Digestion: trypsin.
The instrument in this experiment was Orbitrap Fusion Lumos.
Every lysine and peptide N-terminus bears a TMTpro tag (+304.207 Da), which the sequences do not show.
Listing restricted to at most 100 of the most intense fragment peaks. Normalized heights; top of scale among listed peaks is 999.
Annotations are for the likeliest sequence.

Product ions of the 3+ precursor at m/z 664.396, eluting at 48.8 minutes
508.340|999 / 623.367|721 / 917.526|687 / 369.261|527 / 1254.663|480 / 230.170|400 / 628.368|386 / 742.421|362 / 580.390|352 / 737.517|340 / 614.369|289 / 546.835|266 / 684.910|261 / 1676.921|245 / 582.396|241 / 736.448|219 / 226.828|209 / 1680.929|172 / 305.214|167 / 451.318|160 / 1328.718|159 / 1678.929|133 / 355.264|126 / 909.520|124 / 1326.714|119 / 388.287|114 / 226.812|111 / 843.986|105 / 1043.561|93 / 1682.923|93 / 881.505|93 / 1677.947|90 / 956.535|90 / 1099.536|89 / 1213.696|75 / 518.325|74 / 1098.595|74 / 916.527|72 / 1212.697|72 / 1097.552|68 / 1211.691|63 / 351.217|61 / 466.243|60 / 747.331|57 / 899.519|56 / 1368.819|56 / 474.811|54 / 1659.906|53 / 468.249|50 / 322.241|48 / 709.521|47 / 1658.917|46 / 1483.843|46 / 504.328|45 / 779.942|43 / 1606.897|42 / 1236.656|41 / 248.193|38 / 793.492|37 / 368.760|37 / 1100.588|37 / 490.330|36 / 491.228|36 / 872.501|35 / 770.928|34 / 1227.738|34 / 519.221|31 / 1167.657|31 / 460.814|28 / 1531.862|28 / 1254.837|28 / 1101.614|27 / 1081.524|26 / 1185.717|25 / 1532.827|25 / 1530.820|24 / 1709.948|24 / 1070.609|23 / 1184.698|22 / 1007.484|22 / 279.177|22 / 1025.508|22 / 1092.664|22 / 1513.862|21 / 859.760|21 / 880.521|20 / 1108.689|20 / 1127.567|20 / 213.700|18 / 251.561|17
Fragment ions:
  305.214 whole tag
  369.261 b1++
  451.318 y1
  474.811 b3++
  490.330 y2-H2O
  508.340 y2
  518.325 b4++
  519.221 PNSGY internal
  546.835 b5++
  623.367 y3
  628.368 b6++
  684.910 b7++
  709.521 a1
  736.448 y4
  737.517 b1
  742.421 b8++
  770.928 b9++
  899.519 y5
  956.535 y6
  1043.561 y7
  1092.664 b5
  1236.656 y9-H2O
  1254.663 y9
  1368.819 b7
  1483.843 b8
First choice: KPNSGYLN[Deamidated]GK 0.99
Mods: deamidation on N8 | Molecular formula: C71[13C]21H150N16[15N]6O25 | Matched intensity: 50% | Backbone bonds with an ion: 8 of 9 | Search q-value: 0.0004 | Protein match: Uncharacterized protein (Bd1889, Q6MLW4) | Location: 46-55 | Protein's organism: Bdellovibrio bacteriovorus